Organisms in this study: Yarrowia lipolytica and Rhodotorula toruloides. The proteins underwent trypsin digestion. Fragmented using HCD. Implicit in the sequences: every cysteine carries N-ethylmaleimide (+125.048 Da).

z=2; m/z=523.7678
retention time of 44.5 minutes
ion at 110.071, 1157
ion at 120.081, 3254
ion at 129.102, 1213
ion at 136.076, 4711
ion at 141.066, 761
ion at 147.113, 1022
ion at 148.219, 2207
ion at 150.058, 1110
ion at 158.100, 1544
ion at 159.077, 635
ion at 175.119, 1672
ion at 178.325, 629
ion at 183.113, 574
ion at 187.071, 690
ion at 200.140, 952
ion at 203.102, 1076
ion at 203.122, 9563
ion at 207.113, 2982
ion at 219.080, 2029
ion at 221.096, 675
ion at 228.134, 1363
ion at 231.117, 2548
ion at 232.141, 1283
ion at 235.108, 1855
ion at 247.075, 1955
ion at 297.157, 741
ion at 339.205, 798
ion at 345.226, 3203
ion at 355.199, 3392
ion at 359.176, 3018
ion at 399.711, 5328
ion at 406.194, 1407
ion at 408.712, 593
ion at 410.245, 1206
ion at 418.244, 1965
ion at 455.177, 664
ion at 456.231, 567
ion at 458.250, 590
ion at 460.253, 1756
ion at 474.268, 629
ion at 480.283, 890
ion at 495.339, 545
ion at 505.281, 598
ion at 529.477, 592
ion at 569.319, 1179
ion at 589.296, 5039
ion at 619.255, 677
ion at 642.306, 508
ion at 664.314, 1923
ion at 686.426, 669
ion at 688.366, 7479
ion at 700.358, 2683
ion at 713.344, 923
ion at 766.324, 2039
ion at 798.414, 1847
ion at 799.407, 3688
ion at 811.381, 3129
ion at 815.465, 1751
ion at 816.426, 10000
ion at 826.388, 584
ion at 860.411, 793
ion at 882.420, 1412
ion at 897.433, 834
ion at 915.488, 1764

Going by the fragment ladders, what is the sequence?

Neutral mass 1045.521 Da (precursor m/z 523.7678, 2+).

We read the y series from the C-terminus, starting from water plus a proton (19.018):
y1 175.119: +156.101 = R
y2 232.141: +57.022 = G
y3 345.226: +113.085 = L/I
y4 460.253: +115.027 = D
y5 589.296: +129.043 = E
y6 688.366: +99.070 = V
y7 816.426: +128.060 = Q
y8 915.488: +99.062 = V
Difference between MH+ and the last y ion: 131.04 = M

Take a proton (1.007) as the start and read the b series from the N-terminus:
b2 231.117: +230.110 = possibly E + T, or M + V
b3 359.176: +128.059 = Q
b4 458.250: +99.074 = V

MVQVEDLGR is the matched peptide, and its calculated mass is 1045.523 Da. These steps cannot tell L from I.

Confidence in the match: 99%
Identified fragments: 175.119: y1, 200.140: internal VQ-CO, 203.122: a2, 228.134: internal VQ, 231.117: b2, 232.141: y2, 345.226: y3, 359.176: b3, 399.711: y7-H2O²⁺, 408.712: y7²⁺, 458.250: b4, 460.253: y4, 589.296: y5, 688.366: y6, 798.414: y7-H2O, 799.407: y7-NH3, 816.426: y7, 915.488: y8